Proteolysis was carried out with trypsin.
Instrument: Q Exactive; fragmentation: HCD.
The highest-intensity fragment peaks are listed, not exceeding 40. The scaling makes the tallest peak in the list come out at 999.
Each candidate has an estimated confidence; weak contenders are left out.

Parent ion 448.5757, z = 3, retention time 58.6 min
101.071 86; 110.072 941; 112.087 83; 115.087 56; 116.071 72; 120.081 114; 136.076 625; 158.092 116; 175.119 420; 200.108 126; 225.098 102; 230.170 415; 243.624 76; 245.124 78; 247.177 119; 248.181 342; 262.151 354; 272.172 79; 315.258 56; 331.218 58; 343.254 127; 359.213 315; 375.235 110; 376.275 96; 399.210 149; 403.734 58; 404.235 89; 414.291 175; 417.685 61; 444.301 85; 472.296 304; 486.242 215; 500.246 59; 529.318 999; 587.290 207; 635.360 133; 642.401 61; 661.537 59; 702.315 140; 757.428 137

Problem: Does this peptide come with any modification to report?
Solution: Yes, specifically a TMT 6/10/11-plex tag on the N-terminus.

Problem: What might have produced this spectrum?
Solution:
- (+229.16)-LADIDTSHSR (confidence 0.99)

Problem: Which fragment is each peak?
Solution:
mz,ion
529.32,b3
110.07,imm(H)
175.12,y1
230.17,tag ion
262.15,y2
486.24,y4
587.29,y5
414.29,b2
399.21,y3
702.32,y6
757.43,b5
343.25,b1
200.11,y3++
158.09,y1-NH3
225.10,int. SH
112.09,imm(R-NH3)
245.12,y2-NH3
243.62,y4++
642.40,b4
315.26,a1

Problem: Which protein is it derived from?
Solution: Nidogen-2 (Nid2, O88322), residues 110 to 119 (shared; other genes: 1).

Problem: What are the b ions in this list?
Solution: b1, b2, b3, b4 and b5.